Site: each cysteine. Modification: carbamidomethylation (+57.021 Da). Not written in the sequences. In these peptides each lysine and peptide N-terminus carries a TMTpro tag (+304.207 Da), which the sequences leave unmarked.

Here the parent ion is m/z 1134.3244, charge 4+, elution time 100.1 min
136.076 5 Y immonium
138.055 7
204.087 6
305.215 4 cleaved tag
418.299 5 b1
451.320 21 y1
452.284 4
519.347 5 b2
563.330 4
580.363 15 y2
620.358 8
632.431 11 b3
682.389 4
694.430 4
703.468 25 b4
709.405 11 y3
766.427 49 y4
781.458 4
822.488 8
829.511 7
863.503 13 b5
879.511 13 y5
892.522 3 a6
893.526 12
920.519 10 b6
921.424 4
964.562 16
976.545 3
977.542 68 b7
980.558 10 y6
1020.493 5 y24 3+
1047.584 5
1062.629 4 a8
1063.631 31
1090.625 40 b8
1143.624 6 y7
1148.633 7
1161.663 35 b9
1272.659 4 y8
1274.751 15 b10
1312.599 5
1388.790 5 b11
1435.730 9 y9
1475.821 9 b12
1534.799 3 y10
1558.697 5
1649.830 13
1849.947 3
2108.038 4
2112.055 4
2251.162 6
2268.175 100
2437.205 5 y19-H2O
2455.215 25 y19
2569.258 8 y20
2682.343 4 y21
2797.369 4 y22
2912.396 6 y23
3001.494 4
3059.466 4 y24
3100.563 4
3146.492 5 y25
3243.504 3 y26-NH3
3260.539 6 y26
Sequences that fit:
- LTLACGGIALNSFDDLNPDCLGHAGLVYEYTLGEEK: 99%
Mods: only the fixed ones
Elemental formula: C188[13C]14H315N45[15N]4O64S2
Monoisotopic mass: 4533.2693 Da
Mass error: -0.2 ppm
Matched intensity: 62%
Backbone bonds with an ion: 27 of 35
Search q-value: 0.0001
Precursor neutral mass: 4533.268 Da
Stretches of unproven order: P18-L26

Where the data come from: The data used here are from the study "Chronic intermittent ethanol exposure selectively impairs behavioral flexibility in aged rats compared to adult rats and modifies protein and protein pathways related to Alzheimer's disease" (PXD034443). The sample was taken from Rattus norvegicus. Sample conditions: material: hippocampus; time: aged (70 weeks old at start); tmt mix: ethanol gavage and water gavage rats; fraction: 3. Peptides were produced with trypsin as the protease. The data come from Q Exactive HF.